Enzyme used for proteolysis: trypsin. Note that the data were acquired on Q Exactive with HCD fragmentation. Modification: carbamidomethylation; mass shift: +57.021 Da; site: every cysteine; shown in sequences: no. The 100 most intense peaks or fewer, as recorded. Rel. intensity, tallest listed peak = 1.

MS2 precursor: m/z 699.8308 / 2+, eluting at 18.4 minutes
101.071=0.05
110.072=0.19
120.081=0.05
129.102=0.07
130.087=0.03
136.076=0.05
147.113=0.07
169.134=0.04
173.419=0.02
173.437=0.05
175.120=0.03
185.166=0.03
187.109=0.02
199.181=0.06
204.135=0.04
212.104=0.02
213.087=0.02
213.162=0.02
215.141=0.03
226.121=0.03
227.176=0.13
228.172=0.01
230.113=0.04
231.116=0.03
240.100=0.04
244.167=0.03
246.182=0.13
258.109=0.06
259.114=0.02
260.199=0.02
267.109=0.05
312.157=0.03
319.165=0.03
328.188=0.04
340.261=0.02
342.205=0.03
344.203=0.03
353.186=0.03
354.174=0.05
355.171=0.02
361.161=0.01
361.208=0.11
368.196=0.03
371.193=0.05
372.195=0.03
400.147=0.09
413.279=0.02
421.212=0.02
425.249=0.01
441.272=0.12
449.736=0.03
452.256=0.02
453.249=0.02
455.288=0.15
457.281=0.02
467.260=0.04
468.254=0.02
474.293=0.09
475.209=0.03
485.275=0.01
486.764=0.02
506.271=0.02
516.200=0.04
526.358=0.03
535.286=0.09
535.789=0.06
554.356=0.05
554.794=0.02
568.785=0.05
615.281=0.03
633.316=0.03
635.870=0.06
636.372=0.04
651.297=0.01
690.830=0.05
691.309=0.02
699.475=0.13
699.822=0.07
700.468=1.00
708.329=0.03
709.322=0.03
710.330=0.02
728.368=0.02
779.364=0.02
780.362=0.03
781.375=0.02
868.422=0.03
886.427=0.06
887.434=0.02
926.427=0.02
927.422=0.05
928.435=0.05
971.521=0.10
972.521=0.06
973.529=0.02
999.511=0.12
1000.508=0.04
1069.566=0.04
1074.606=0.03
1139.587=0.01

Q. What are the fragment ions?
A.
400.147: y3 +HED
516.200: b4
615.281: b5 +V
728.368: b6 +L
886.427: b8 +GT
999.511: b9 +L
568.785: b10 2+ +H
633.316: b11 2+ +E
868.422: b8-H2O
971.521: a9
690.830: precursor-H2O 2+
691.309: precursor-NH3 2+
110.072: imm H
887.434: b8 13C
972.521: a9 13C
973.529: a9 13C2
1000.508: b9 13C

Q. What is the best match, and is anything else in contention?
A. RDEDVLGTLHED (prob. 99%)

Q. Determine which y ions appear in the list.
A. y3.

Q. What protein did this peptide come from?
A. 10 kDa chaperonin, mitochondrial (CPN10, P34893), residues 87 to 98 (not unique: other genes encoding it, 2).

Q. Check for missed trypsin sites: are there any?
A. Missed cleavages: 1; C-terminal to R1.

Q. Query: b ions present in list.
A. b4, b5, b6, b8, b9, b10 and b11.